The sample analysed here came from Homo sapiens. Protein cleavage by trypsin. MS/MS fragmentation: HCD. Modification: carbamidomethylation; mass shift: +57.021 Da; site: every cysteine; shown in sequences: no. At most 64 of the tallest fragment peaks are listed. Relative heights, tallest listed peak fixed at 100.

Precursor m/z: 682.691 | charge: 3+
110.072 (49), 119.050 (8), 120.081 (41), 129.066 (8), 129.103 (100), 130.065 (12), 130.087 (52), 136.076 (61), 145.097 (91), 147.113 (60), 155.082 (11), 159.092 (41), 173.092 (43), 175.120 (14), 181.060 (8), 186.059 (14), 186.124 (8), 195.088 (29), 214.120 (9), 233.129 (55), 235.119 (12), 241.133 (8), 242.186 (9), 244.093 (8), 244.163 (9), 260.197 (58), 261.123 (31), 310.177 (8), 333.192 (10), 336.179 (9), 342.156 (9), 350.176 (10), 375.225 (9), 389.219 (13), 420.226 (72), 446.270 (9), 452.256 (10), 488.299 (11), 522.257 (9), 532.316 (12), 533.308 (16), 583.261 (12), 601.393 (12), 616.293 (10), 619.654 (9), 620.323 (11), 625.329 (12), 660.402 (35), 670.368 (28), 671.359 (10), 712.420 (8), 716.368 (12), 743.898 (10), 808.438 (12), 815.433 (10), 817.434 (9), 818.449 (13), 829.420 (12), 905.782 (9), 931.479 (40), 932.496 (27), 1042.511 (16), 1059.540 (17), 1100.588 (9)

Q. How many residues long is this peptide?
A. Residues: 17.

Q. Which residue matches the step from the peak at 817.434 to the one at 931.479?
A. The residue mass of asparagine (N) is 114.043, which matches the gap of 114.045.

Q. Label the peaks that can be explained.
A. 110.072 (immonium H), 120.081 (immonium F), 129.103 (y(1)-H2O), 130.087 (y(1)-NH3), 136.076 (immonium Y), 145.097 (a(2)), 147.113 (y(1)), 155.082 (b(2)-H2O), 159.092 (immonium W), 173.092 (b(2)), 186.124 (int NV-CO), 214.120 (int NV), 233.129 (int PY-CO), 261.123 (int PY), 333.192 (y(2)), 389.219 (int PYK), 420.226 (y(3)), 533.308 (y(4)), 625.329 (y(15)^3+), 670.368 (y(5)), 716.368 (int PYKNVN), 817.434 (y(6)), 931.479 (y(7)), 1042.511 (y(8)-NH3), 1059.540 (y(8))

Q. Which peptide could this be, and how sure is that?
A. TAPYKNVNVQNFHISWK
Assignment confidence: firm